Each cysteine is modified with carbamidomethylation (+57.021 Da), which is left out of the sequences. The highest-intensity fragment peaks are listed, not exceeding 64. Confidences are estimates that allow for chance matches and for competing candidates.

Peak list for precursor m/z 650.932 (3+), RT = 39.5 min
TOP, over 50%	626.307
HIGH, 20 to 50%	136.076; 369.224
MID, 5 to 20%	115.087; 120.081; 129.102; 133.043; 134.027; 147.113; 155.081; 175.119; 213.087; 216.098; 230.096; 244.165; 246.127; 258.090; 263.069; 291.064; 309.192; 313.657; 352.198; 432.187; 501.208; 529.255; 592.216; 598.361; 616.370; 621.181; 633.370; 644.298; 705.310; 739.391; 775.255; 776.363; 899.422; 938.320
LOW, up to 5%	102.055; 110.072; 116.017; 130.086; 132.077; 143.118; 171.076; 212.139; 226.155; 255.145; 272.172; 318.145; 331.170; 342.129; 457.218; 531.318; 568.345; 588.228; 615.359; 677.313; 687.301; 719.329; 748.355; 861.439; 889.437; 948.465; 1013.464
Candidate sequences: {"CEN(+0.98)TDPGYNCLPCPPR": "almost certain"}
Chemical formula: C79H119N23O29S3 | Monoisotopic mass: 1949.7706 Da | Explained intensity: 57% | Cleavages seen: 10 of 15 | From protein: Thrombospondin-1 (THBS1, P07996) | Position in protein: 608-623 | Measured neutral mass: 1949.774 Da
Peak labels: y1 +R = 175.119, y2 +P = 272.172, y3 +P = 369.224, y4 +C = 529.255, y5 +P = 626.307, y5++ = 313.657, y6 +L = 739.391, y7 +C = 899.422, y8 +N = 1013.464, b5 = 621.181, b7 +PG = 775.255, b8 +Y = 938.320, y2-NH3 = 255.145, y3-NH3 = 352.198, a1 = 133.043, PG internal = 155.081, DP internal = 213.087, PC-CO internal = 230.096, PC internal = 258.090, PGY internal = 318.145, PGYN internal = 432.187, PGYNC internal = 592.216, immonium E = 102.055, immonium Y = 136.076

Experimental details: The sample material stems from Homo sapiens. The sample: strain: HUVEC (primary human umbilical vein endothelial cells); treatment: untreated; method: shotgun LC-MS/MS, Q Exactive. Enzyme used for proteolysis: trypsin. Fragmentation mode: HCD.